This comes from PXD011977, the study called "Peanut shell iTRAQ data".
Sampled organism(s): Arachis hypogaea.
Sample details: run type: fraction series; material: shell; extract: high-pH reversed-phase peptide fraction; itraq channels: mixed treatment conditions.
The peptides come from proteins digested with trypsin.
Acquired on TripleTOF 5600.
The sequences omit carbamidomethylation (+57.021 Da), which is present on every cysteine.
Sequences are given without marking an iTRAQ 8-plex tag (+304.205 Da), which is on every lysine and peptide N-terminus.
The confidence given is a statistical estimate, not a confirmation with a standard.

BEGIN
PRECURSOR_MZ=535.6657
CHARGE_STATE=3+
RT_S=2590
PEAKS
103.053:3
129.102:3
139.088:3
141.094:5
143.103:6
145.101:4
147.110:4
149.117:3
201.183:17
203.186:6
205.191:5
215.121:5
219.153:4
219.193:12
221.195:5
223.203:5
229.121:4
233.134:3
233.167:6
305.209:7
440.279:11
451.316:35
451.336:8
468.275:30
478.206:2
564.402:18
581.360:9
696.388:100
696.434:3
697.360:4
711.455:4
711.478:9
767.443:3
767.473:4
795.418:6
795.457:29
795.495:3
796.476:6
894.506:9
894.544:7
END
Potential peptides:
- YLDVVFLK | 0.99
Modifications: only the fixed ones
Calculated mass: 1603.9799 Da
Intensity explained: 59%
Cleavages seen: 7 of 7
Observed mass: 1603.975 Da
Ion assignments:
  451.316 y(1)+
  564.402 y(2)+
  711.478 y(3)+
  468.275 b(1)+
  581.360 b(2)+
  696.388 b(3)+
  795.457 b(4)+
  440.279 a(1)+